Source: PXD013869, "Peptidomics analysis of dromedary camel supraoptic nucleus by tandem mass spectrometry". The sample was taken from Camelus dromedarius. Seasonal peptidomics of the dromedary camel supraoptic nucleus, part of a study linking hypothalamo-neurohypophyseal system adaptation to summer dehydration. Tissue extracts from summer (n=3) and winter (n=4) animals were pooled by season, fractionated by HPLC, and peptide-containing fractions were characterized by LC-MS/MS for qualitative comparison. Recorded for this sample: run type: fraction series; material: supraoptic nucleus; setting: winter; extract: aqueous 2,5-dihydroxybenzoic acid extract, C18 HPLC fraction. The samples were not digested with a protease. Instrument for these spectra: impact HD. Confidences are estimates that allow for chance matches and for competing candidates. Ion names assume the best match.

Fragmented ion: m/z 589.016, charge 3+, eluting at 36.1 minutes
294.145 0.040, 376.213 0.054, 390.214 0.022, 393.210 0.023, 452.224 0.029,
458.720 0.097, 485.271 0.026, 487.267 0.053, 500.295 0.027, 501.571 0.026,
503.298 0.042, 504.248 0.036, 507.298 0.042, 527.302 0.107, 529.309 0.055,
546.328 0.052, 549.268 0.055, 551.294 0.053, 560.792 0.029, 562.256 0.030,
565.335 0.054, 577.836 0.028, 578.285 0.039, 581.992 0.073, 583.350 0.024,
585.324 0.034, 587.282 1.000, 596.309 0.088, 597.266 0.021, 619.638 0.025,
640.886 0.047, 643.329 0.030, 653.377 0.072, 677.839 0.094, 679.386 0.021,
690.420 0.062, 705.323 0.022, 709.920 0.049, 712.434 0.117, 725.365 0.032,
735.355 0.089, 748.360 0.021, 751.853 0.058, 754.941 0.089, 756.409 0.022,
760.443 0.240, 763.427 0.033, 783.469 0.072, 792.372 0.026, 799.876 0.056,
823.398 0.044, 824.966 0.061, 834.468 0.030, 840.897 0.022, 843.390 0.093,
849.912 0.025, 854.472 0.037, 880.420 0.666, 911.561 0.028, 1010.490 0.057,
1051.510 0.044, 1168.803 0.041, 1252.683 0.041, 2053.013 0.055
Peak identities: y6 (712.434); y7 (783.469); y8 (911.561); y12^2+ (640.886); y13^2+ (690.420); y14^2+ (754.941); y15^3+ (546.328); y16^3+ (565.335); b5 (485.271); b9 (854.472); b11^2+ (527.302)
Match: AGKEVAAQVKAPLVLRD (prob. 90%)
Monoisotopic mass: 1764.0258 Da; Organism: Camelus dromedarius